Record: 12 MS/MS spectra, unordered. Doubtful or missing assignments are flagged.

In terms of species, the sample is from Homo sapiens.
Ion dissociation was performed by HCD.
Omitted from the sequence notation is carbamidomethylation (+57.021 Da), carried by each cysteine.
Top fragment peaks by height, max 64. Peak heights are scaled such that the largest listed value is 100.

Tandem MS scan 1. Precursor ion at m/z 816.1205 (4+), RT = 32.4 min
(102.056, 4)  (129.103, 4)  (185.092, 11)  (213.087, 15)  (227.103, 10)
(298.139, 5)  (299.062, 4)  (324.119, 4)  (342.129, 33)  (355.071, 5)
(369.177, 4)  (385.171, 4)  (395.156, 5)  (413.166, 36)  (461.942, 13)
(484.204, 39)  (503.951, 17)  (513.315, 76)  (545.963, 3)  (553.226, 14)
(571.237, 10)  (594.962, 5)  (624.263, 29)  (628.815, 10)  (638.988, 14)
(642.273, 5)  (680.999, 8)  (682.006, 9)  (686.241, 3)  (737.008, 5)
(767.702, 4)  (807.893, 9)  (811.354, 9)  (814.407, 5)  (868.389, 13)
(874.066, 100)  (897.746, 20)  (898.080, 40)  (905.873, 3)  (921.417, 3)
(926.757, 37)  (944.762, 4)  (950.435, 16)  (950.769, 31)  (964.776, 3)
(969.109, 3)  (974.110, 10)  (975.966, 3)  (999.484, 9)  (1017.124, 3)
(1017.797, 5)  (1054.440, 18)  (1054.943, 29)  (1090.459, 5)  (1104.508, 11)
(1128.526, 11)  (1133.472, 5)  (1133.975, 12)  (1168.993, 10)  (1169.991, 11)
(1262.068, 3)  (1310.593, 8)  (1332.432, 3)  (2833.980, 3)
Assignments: 102.06 immonium E, 185.09 a2, 213.09 b2, 227.10 int. PE, 298.14 int. PEA, 324.12 b3-H2O, 342.13 b3, 369.18 int. PEAA, 385.17 a4, 395.16 b4-H2O, 413.17 b4, 484.20 b5, 513.32 y5, 553.23 b6-H2O, 571.24 b6, 624.26 b7-H2O, 628.82 y12++, 642.27 b7, 814.41 y8, 874.07 y26+++, 897.75 y27+++, 898.08 y27+++ M+1, 926.76 y28+++, 950.44 y29+++, 950.77 y29+++ M+1, 974.11 y30+++, 975.97 y19++, 999.48 y10, 1017.12 y31+++, 1054.44 b12, 1104.51 y21++, 1128.53 y11, 1262.07 y25++, 1310.59 y26++
Assignment: DPEAASAPGSGNPCHEASAAQKENAGEDPGLAR
Match probability: 0.90
Not ruled out: none in contention
Modifications: only the fixed ones; Theoretical neutral mass: 3260.4389 Da; Bond coverage: 14 of 32; Source protein: Dermcidin (DCD, P81605); Position in protein: 21-53; Precursor neutral mass: 3260.453 Da; Stretches of unproven order: D1-P2, G9-N12, P13-C14, H15-Q21, N24-A25, G26-D28, P29-R33

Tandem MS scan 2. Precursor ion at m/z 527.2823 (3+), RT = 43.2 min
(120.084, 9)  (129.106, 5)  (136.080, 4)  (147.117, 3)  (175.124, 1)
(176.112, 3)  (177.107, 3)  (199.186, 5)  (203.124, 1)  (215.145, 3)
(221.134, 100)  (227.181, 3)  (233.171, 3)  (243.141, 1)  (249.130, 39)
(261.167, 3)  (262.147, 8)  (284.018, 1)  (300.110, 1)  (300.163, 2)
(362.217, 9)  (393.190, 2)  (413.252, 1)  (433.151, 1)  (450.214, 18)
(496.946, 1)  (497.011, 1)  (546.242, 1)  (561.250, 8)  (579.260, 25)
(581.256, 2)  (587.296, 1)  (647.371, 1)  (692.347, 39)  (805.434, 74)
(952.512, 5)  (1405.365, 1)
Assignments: no ion series assigned
Assignment: (+42.01)-DKIKTFLIEGMDK
Match probability: 0.55
Not ruled out: VEASISKANSFLGEK - 0.05
Another sequence also explains some of the peaks.
Precursor neutral mass: 1578.825 Da

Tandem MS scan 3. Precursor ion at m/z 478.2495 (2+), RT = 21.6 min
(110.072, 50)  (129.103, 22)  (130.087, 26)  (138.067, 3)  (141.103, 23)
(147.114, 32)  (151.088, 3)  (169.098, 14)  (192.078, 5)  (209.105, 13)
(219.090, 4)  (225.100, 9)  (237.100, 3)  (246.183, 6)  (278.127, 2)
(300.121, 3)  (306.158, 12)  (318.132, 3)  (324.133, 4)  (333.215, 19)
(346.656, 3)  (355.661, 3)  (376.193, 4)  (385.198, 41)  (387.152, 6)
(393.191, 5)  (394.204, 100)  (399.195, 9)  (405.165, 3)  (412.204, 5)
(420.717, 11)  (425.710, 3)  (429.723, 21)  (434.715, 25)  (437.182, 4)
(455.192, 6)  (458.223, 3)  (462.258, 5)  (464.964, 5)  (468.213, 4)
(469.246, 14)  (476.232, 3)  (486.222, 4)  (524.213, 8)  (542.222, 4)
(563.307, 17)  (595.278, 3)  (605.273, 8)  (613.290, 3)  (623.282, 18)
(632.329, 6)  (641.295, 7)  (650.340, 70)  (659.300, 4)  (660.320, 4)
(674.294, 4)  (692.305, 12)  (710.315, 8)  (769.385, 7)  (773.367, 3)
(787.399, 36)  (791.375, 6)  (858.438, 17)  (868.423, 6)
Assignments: 110.07 immonium H, 129.10 y1-H2O, 130.09 y1-NH3, 141.10 a2, 147.11 y1, 151.09 b2-H2O, 169.10 b2, 209.11 int. AH, 225.10 int. HS, 246.18 y2, 300.12 int. STE-H2O, 306.16 b3, 318.13 int. STE, 333.22 y3, 346.66 b7-H2O++, 355.66 b7++, 385.20 y7-H2O++, 393.19 b4, 394.20 y7++, 405.17 int. STES, 420.72 y8-H2O++, 429.72 y8++, 455.19 int. HSTE, 462.26 y4, 469.25 precursor-H2O++, 476.23 b5-H2O, 563.31 y5, 605.27 b6-H2O, 623.28 b6, 632.33 y6-H2O, 650.34 y6, 692.31 b7-H2O, 710.32 b7, 769.39 y7-H2O, 787.40 y7, 791.38 b8-H2O, 858.44 y8
Assignment: PAHSTESVK
Match probability: 0.99
Not ruled out: none in contention
Modifications: none; Theoretical neutral mass: 954.4771 Da; Bond coverage: 8 of 8; Source protein: Monocarboxylate transporter 14 (SLC16A14, Q7RTX9); Position in protein: 230-238; Precursor neutral mass: 954.484 Da; Stretches of unproven order: none

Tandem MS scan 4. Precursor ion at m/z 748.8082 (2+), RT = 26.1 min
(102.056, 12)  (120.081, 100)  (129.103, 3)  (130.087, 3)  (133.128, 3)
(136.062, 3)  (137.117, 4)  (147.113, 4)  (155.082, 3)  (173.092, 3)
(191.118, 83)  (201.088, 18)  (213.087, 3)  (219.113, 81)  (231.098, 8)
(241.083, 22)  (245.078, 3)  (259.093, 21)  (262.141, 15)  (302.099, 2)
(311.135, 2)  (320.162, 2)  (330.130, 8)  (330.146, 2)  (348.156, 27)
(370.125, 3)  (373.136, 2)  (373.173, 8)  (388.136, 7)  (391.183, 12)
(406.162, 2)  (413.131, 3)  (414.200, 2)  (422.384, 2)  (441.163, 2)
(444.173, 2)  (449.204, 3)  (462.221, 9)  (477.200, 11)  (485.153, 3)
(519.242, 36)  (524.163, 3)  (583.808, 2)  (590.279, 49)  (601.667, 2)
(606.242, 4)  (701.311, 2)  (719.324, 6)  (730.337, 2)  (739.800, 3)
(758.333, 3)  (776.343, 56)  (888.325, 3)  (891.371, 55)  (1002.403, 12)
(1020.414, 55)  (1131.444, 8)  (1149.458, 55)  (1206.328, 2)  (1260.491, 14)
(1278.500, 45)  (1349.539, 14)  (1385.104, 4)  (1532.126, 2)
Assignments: 102.06 immonium E, 120.08 immonium F, 129.10 y1-H2O, 130.09 y1-NH3, 147.11 y1, 173.09 int. AE-CO, 191.12 a2, 201.09 int. AE, 219.11 b2, 231.10 int. EE-CO, 241.08 int. EE-H2O, 245.08 int. ED, 259.09 int. EE, 262.14 y2, 302.10 int. EDG, 320.16 a3, 330.13 int. AEE, 330.15 b3-H2O, 348.16 b3, 370.13 int. EEE-H2O, 373.14 int. DGEA, 373.17 y3-H2O, 388.14 int. EEE, 391.18 y3, 449.20 a4, 462.22 y4, 477.20 b4, 519.24 y5, 590.28 y6, 606.24 b5, 701.31 y7-H2O, 719.32 y7, 739.80 precursor-H2O++, 758.33 y8-H2O, 776.34 y8, 891.37 y9, 1002.40 y10-H2O, 1020.41 y10, 1131.44 y11-H2O, 1149.46 y11, 1260.49 y12-H2O, 1278.50 y12, 1349.54 y13
Assignment: FAEEEDGEAGAEDK
Match probability: 0.99
Not ruled out: none in contention
Modifications: none; Theoretical neutral mass: 1495.5951 Da; Bond coverage: 13 of 13; Source protein: Neurosecretory protein VGF (VGF, O15240); Position in protein: 405-418; Precursor neutral mass: 1495.602 Da; Stretches of unproven order: none

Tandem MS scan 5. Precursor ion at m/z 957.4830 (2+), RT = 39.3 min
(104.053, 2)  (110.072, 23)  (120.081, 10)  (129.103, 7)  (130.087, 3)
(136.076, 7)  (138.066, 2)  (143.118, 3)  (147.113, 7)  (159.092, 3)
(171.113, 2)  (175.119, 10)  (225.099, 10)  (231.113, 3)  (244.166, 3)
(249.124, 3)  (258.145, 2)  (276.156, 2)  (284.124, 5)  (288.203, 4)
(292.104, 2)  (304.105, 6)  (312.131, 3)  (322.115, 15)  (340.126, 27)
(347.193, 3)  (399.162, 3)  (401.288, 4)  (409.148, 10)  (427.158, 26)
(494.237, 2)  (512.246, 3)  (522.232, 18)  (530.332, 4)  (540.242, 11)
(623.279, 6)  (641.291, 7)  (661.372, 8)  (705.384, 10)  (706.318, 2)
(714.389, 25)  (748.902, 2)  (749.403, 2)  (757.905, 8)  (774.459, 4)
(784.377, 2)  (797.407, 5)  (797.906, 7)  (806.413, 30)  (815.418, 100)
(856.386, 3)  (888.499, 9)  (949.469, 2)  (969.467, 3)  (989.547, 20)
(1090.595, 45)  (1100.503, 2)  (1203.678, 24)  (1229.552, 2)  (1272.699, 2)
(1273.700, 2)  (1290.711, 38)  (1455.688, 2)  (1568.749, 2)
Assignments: 104.05 immonium M, 110.07 immonium H, 175.12 y1, 225.10 int. SH, 288.20 y2, 312.13 int. SHS, 322.12 int. DSH-H2O, 340.13 int. DSH, 401.29 y3, 427.16 int. DSHS, 530.33 y4, 661.37 y5, 705.38 y12-H2O++, 714.39 y12++, 748.90 y13-H2O++, 749.40 y13-H2O++ M+1, 757.91 y13++, 774.46 y6, 806.41 y14-H2O++, 815.42 y14++, 888.50 y7, 989.55 y8, 1090.60 y9, 1203.68 y10, 1272.70 y11-H2O, 1273.70 y11-H2O M+1, 1290.71 y11
Assignment: (+42.01)-NKDSHSLTTNIMEILR
Match probability: 0.90
Not ruled out: none in contention
Modifications: acetylation on the N-terminus; Theoretical neutral mass: 1912.9677 Da; Bond coverage: 14 of 15; Source protein: Fibrinogen alpha chain (FGA, P02671); Position in protein: 99-114; Precursor neutral mass: 1912.951 Da; Stretches of unproven order: N1-K2

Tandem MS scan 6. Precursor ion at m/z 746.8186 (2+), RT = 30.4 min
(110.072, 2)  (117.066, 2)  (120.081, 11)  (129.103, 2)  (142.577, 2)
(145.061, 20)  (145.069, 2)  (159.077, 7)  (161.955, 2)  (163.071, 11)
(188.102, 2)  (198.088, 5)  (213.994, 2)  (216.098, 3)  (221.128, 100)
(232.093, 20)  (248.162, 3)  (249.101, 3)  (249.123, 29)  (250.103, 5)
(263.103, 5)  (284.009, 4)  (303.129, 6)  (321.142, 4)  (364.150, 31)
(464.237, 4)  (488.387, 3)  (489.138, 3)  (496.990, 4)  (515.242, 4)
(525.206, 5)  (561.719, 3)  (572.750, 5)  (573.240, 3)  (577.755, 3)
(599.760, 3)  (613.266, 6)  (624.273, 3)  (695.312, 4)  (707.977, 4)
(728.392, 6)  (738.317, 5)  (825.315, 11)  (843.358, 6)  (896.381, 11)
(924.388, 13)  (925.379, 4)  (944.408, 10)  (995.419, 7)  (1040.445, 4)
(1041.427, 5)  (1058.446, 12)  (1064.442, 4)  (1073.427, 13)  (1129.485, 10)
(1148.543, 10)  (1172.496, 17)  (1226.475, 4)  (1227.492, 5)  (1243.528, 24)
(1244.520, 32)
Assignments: 110.07 immonium H, 120.08 immonium F, 145.06 y2-H2O, 159.08 int. TG, 163.07 y2, 188.10 int. NT-CO, 198.09 int. NT-H2O, 216.10 int. NT, 221.13 a2, 232.09 y3-H2O, 249.12 b2, 250.10 y3, 263.10 int. FD, 303.13 y4-H2O, 321.14 y4, 364.15 b3, 613.27 b12-H2O++, 843.36 y9, 944.41 y10, 1040.45 y11-H2O, 1041.43 y11-NH3, 1058.45 y11, 1073.43 b10, 1129.49 y12, 1172.50 b11, 1227.49 y13-NH3, 1243.53 b12, 1244.52 y13
Assignment: TFDANTGNHDVASGS
Match probability: 0.99
Not ruled out: none in contention
Modifications: none; Theoretical neutral mass: 1491.6226 Da; Bond coverage: 9 of 14; Precursor neutral mass: 1491.623 Da; Stretches of unproven order: T1-F2, G7-D10, G14-S15

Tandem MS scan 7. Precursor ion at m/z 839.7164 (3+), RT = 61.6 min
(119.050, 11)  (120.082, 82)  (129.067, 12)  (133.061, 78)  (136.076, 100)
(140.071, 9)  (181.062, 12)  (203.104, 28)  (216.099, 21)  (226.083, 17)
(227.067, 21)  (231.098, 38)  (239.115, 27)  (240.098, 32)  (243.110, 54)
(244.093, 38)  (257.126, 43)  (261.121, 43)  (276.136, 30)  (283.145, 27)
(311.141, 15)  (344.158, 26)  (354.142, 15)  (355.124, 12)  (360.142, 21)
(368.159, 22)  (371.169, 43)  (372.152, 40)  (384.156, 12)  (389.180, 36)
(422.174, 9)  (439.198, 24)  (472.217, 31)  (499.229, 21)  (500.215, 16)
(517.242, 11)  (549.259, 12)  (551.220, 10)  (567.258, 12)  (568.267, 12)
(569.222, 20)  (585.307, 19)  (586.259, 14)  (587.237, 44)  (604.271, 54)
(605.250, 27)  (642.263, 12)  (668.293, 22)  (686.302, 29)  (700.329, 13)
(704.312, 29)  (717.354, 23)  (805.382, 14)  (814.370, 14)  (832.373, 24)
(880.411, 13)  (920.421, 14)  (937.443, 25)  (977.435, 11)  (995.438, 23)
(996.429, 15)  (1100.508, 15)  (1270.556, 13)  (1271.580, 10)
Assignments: 120.08 immonium F, 133.06 y1, 136.08 immonium Y, 203.10 a2, 216.10 int. SQ, 231.10 b2, 243.11 y2-H2O, 244.09 y2-NH3, 257.13 int. QQ, 261.12 y2, 276.14 int. FQ, 283.15 int. YF-CO, 311.14 int. YF, 344.16 int. SQQ, 360.14 b3, 371.17 y3-H2O, 372.15 y3-NH3, 384.16 int. YGY, 389.18 y3, 439.20 int. QYF, 472.22 int. SQQQ, 499.23 y4-H2O, 500.22 y4-NH3, 517.24 y4, 567.26 int. QYFQ, 586.26 y5-H2O, 587.24 b6-H2O, 604.27 y5, 605.25 b6, 686.30 b7-H2O, 700.33 y6-NH3, 704.31 b7, 717.35 y6, 814.37 b8-H2O, 832.37 b8, 880.41 y7, 920.42 y8-NH3, 937.44 y8, 977.44 b9-H2O, 995.44 b9, 1100.51 y9, 1270.56 b11
Assignment: TEESSAVQYFQFYGYLSQQQN
Match probability: 0.99
Not ruled out: none in contention
Modifications: none; Theoretical neutral mass: 2516.1132 Da; Bond coverage: 16 of 20; Source protein: Histone-arginine methyltransferase CARM1 (CARM1, Q86X55); Position in protein: 141-161; Precursor neutral mass: 2516.127 Da; Stretches of unproven order: T1-E2, S4-A6, F10-Q11

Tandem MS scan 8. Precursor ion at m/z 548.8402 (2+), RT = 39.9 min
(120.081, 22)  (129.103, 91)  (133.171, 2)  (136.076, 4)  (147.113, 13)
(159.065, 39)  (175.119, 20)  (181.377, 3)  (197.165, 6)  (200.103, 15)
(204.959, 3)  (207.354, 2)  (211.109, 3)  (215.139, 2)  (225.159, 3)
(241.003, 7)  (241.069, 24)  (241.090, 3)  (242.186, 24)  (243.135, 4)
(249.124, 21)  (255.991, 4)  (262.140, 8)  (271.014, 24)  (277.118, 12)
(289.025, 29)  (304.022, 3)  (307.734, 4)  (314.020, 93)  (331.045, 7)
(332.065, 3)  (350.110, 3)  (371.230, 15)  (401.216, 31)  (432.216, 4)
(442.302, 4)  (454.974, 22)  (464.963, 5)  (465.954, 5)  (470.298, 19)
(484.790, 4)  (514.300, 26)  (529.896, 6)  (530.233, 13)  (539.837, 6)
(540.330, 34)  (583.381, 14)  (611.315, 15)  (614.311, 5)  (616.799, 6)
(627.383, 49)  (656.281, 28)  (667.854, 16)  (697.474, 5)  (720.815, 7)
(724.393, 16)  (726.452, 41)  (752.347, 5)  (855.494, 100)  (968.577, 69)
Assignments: 175.12 y1, 215.14 int. LE-CO, 225.16 b2-NH3, 242.19 b2, 243.14 int. LE, 371.23 b3, 401.22 y3, 442.30 a4, 470.30 b4, 484.79 y8++, 514.30 y4, 539.84 precursor-H2O++, 540.33 precursor-NH3++, 583.38 b5, 627.38 y5, 726.45 y6, 855.49 y7, 968.58 y8
Assignment: KLEVIIPER
Match probability: 0.99
Not ruled out: none in contention
Modifications: none; Theoretical neutral mass: 1095.6652 Da; Bond coverage: 7 of 8; Source protein: Ubiquitin-conjugating enzyme E2 T (UBE2T, Q9NPD8); Position in protein: 52-60; Precursor neutral mass: 1095.666 Da; Stretches of unproven order: P7-E8

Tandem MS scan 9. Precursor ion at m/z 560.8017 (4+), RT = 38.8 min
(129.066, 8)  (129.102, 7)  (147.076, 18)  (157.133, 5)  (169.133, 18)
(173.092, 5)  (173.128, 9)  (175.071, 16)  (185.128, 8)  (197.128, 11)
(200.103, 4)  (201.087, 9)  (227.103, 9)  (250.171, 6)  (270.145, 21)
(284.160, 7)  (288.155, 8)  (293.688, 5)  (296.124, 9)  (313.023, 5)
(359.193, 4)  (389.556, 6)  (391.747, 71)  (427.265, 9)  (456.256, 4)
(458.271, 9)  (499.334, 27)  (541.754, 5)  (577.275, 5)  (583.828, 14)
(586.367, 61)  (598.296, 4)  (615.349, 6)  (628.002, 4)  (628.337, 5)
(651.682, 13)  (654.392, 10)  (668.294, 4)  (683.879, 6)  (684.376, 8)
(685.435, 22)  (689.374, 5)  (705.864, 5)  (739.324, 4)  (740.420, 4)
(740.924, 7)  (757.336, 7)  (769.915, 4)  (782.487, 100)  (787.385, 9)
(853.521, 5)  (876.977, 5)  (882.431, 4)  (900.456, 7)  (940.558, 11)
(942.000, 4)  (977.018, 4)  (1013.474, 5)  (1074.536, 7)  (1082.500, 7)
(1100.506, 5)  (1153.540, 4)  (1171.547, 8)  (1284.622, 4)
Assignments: 129.10 y1-H2O, 147.08 a2, 157.13 int. IA-CO, 169.13 int. PV-CO, 173.09 int. AE-CO, 175.07 b2, 185.13 int. IA, 197.13 int. PV, 201.09 int. AE, 227.10 int. EP, 250.17 y4++, 270.15 b3-H2O, 284.16 int. PVS, 288.16 b3, 293.69 y5++, 359.19 b4, 389.56 y11+++, 391.75 y7++, 427.27 y8++, 499.33 y4, 583.83 y11++, 586.37 y5, 628.00 y17+++, 628.34 y17+++ M+1, 651.68 y18+++, 685.44 y6, 689.37 y19+++, 705.86 y13++, 769.92 y14++, 782.49 y7, 853.52 y8, 876.98 y16++, 940.56 y9, 977.02 y18++, 1074.54 b10
Assignment: SSIAETLKDEPESAPVSPVRK
Match probability: 0.99
Not ruled out: none in contention
Modifications: none; Theoretical neutral mass: 2239.1696 Da; Bond coverage: 13 of 20; Source protein: Uncharacterized protein C3orf20 (C3orf20, Q8ND61); Position in protein: 614-634; Precursor neutral mass: 2239.178 Da; Stretches of unproven order: T6-L7, D9-E10, P11-E12, P18-K21

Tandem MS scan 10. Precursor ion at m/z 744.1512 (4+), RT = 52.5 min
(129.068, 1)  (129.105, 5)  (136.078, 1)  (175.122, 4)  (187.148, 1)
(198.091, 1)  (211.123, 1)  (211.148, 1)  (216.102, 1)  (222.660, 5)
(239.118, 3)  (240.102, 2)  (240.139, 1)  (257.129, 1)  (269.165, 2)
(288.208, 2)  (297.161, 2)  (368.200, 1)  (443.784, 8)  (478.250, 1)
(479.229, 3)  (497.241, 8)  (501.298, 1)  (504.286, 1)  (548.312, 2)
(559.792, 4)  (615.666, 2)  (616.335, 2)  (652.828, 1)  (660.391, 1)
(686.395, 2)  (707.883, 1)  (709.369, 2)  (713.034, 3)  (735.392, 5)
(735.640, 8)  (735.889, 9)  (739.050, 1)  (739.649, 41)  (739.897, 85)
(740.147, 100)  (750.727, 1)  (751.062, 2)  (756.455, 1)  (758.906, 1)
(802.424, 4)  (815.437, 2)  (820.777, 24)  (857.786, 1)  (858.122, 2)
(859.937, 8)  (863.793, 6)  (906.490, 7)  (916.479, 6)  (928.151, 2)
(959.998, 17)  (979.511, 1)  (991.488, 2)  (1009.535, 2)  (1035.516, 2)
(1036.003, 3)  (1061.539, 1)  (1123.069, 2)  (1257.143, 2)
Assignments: 136.08 immonium Y, 239.12 b2-H2O, 240.10 b2-NH3, 257.13 b2, 297.16 b5-H2O++, 497.24 b4-NH3, 548.31 y15+++, 615.67 y17+++, 616.34 int. PLIYE, 713.03 y19+++, 739.65 precursor-H2O++++, 739.90 precursor-NH3++++, 740.15 precursor-NH3++++ M+1, 750.73 y20+++, 751.06 y20+++ M+1, 820.78 y22+++, 863.79 y23+++, 906.49 y24+++
Assignment: QQKEPLIYESDRDGAIEDIITVIKTV
Match probability: 0.90
Not ruled out: none in contention
Modifications: none; Theoretical neutral mass: 2972.5706 Da; Bond coverage: 7 of 25; Source protein: Formin-like protein 1 (FMNL1, O95466); Position in protein: 1050-1075; Precursor neutral mass: 2972.576 Da; Stretches of unproven order: P5-L6, Y8-E9, S10-D11, R12-V26

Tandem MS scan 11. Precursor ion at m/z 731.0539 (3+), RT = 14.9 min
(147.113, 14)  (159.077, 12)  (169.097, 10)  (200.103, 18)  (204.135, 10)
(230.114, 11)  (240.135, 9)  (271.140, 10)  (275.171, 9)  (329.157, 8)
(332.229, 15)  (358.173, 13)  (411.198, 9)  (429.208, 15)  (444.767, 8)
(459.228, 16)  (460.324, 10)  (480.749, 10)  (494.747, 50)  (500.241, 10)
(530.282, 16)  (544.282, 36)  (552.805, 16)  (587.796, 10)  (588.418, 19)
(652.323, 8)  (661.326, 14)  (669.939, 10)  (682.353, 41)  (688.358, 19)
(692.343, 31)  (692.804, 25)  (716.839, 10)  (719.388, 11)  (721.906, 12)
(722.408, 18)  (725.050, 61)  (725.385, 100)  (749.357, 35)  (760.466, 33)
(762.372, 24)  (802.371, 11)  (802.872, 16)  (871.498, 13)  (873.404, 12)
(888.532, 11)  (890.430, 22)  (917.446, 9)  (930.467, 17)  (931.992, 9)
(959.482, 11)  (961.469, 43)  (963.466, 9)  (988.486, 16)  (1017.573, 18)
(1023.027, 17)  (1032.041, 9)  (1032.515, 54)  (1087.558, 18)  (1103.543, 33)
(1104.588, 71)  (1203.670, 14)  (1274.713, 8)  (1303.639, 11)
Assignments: 147.11 y1, 169.10 int. PA, 240.14 int. PAA, 329.16 b3, 332.23 y3, 429.21 int. QGDK, 444.77 y8++, 459.23 b8++, 460.32 y4, 494.75 b9++, 544.28 b10++, 552.81 y10++, 587.80 b11++, 588.42 y5, 652.32 b12++, 721.91 y14++, 722.41 y14++ M+1, 725.05 precursor-H2O+++, 725.39 precursor-NH3+++, 749.36 b6, 760.47 y7, 802.37 b15++, 802.87 b15++ M+1, 871.50 y8-NH3, 888.53 y8, 917.45 b8, 930.47 b17++, 931.99 y17++, 988.49 b9, 1017.57 y9, 1023.03 b19++, 1087.56 b10, 1203.67 y11, 1274.71 y12, 1303.64 b12
Assignment: GRDKYEPAAVSEQGDKKGKK
Match probability: 0.99
Not ruled out: none in contention
Modifications: none; Theoretical neutral mass: 2190.1393 Da; Bond coverage: 12 of 19; Source protein: Sodium/potassium-transporting ATPase subunit alpha-1 (ATP1A1, P05023); Position in protein: 6-25; Precursor neutral mass: 2190.140 Da; Stretches of unproven order: G1-D3, K4-E6, P7-A8, G14-D15, G18-K19

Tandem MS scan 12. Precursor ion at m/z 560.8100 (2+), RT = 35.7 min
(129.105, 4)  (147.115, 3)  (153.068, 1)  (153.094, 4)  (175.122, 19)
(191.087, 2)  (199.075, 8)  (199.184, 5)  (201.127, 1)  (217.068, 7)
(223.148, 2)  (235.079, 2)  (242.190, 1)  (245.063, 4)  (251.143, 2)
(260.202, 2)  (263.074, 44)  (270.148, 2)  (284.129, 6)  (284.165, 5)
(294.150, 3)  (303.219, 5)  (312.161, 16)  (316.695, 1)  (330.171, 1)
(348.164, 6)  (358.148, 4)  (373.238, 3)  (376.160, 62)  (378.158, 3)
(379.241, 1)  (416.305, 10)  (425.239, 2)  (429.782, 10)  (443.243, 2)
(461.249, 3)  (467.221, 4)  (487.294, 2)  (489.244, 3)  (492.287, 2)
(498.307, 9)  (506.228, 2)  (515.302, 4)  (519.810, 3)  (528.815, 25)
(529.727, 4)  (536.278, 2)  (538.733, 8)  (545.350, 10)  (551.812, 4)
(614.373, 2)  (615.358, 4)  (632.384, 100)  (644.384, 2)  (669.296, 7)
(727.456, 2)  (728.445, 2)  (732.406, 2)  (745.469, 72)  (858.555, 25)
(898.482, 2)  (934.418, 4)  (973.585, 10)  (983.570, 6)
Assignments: 175.12 y1, 199.08 b2-CH4SO, 201.13 int. IS, 235.08 a2, 242.19 int. LK, 245.06 b2-H2O, 263.07 b2, 303.22 y2, 312.16 b3-CH4SO, 316.70 y5++, 330.17 int. ISE, 348.16 a3, 358.15 b3-H2O, 373.24 y6++, 376.16 b3, 416.31 y3, 429.78 y7++, 461.25 a4, 487.29 y8++, 489.24 b4, 528.82 precursor-CH4SO++, 545.35 y4, 551.81 precursor-H2O++, 614.37 y5-H2O, 615.36 y5-NH3, 632.38 y5, 727.46 y6-H2O, 728.45 y6-NH3, 745.47 y6, 858.56 y7, 973.59 y8
Assignment: M(+15.99)DLISELKR
Match probability: 0.99
Not ruled out: none in contention
Modifications: oxidation on M1; Theoretical neutral mass: 1119.5958 Da; Bond coverage: 8 of 8; Source protein: Formin-like protein 1 (FMNL1, O95466); Position in protein: 1040-1048; Precursor neutral mass: 1119.605 Da; Stretches of unproven order: none